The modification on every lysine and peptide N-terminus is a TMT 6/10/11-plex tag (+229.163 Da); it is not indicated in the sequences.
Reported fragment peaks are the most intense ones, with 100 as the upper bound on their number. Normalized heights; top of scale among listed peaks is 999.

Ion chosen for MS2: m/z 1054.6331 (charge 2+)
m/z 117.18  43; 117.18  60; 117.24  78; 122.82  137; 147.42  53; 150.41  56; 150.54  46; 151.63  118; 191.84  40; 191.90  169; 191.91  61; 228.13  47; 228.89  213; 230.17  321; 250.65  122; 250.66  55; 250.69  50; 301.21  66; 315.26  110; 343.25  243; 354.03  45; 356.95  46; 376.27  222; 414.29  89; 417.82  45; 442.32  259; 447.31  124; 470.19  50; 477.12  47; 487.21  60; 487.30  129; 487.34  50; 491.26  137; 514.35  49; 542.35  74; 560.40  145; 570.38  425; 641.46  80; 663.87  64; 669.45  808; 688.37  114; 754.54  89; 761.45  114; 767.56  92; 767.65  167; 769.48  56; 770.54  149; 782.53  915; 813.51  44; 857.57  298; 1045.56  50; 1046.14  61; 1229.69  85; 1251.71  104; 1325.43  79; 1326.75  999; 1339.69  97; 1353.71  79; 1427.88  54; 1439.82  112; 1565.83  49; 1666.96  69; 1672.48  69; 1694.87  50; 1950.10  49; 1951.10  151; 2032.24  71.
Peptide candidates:
1. LVQVIPGAEDSPLLAK, probability 90%
Formula: C91[13C]8H168N20[15N]2O27; Mass error: -6.7 ppm; Measured neutral mass: 2107.252 Da; Stretches of unproven order: G7-D10, P12-L13
Peaks accounted for: {"int. VQ": 228.13, "whole tag": 230.17, "a(1)": 315.26, "b(1)": 343.25, "y(1)": 376.27, "b(2)": 442.32, "y(2)": 447.31, "int. PGAED": 470.19, "y(3)": 560.40, "b(3)": 570.38, "a(4)": 641.46, "y(11)++": 663.87, "b(4)": 669.45, "a(5)": 754.54, "y(13)-NH3++": 761.45, "y(5)": 770.54, "b(5)": 782.53, "y(6)": 857.57, "precursor-NH3++": 1046.14, "y(10)": 1229.69, "b(10)": 1251.71, "y(11)": 1326.75, "y(12)": 1439.82, "y(14)": 1666.96}

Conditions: Source organism: Lacticaseibacillus rhamnosus. The study compares the proteomes of naturally secreted extracellular vesicles (EVs) and artificially generated cell-derived vesicles (CDVs) from a water kefir isolate of Lactobacillus rhamnosus. The vesicle types were also compared in antioxidant and anti-inflammatory cell assays. Six samples were TMT 6-plex labelled and pooled into one LC-MS/MS run. Experimental condition: strain: BS-Pro-8 (KCTC 15876BP); material: bacterial vesicles (extracellular vesicles and cell-derived vesicles, pooled); method: TMT 6-plex, nano-LC C18, Orbitrap Exploris 480; tmt channels: extracellular vesicles and cell-derived vesicles. enzyme=trypsin. Acquired with HCD fragmentation.